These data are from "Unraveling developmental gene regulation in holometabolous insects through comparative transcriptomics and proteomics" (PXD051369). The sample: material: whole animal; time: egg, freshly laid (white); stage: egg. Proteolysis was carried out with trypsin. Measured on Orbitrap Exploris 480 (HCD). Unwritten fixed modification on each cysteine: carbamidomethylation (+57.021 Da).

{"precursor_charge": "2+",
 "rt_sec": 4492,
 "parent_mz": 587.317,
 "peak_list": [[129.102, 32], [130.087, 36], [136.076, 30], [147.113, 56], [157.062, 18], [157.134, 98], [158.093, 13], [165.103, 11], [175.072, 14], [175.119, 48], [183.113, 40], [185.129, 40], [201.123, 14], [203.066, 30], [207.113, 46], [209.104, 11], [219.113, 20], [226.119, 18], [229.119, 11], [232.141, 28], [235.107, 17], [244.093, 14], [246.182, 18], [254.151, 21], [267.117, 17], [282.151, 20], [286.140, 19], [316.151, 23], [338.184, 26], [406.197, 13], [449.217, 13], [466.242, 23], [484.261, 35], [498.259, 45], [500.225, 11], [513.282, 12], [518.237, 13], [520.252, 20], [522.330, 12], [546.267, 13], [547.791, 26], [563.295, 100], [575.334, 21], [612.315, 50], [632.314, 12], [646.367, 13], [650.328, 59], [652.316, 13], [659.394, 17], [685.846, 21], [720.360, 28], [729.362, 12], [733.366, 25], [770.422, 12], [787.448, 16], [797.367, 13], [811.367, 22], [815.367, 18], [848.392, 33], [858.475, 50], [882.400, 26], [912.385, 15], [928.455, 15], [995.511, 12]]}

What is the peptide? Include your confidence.
SDLAQHYLVK [99%]

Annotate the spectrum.
129.10 is y1-H2O; 130.09 is y1-NH3; 136.08 is Y immonium; 147.11 is y1; 175.07 is a2; 203.07 is b2; 246.18 is y2; 316.15 is b3; 500.23 is AQHY internal; 513.28 is HYLV internal; 522.33 is y4; 659.39 is y5; 770.42 is y6-NH3; 787.45 is y6; 797.37 is b7-H2O; 815.37 is b7; 928.46 is b8

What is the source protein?
T-complex protein 1 subunit gamma (101744569, A0A8R1WM51), residues 298 to 307.

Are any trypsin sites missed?
Missed sites: 0.

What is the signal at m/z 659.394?
m/z 659.394 = y5; the last 5 residues (HYLVK), charge 1+.